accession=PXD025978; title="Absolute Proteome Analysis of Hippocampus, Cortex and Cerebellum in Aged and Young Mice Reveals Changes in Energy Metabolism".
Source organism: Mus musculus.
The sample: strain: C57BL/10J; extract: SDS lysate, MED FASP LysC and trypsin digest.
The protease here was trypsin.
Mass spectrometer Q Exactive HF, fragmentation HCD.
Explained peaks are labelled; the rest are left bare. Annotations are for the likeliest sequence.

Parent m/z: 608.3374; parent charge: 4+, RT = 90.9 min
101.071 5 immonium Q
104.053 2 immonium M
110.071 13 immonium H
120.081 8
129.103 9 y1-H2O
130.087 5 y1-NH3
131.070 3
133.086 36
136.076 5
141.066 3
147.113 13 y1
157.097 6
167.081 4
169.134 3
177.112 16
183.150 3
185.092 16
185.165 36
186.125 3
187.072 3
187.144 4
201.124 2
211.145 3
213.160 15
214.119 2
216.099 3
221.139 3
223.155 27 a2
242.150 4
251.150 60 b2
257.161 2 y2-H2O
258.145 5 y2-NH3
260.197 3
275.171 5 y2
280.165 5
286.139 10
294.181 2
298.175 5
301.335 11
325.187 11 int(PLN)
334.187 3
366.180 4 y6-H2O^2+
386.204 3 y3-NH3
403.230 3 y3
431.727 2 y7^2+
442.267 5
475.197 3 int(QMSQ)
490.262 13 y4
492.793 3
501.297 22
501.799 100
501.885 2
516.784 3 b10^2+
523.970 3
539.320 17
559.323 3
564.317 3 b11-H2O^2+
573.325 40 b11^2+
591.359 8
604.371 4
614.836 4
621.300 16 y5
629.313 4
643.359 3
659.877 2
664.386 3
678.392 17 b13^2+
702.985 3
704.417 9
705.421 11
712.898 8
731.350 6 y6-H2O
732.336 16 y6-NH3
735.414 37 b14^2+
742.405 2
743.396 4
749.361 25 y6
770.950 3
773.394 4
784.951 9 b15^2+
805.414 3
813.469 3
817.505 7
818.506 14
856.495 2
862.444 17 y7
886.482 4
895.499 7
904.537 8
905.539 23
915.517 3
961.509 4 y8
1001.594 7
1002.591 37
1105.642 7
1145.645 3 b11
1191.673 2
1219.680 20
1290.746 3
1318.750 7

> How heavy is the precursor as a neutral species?
Subtract 1.00728 from the m/z and multiply the result by 4: 2429.320 Da.

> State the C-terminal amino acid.
Lysine, K.

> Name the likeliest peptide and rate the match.
HLPDLAARGTLPLNVIQMSQQK
Probability: 99%

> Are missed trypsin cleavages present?
Cleavage was missed after R8, for a total of 1.

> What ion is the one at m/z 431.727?
m/z 431.727 represents y7^2+, namely the last 7 residues (IQMSQQK), charge 2+.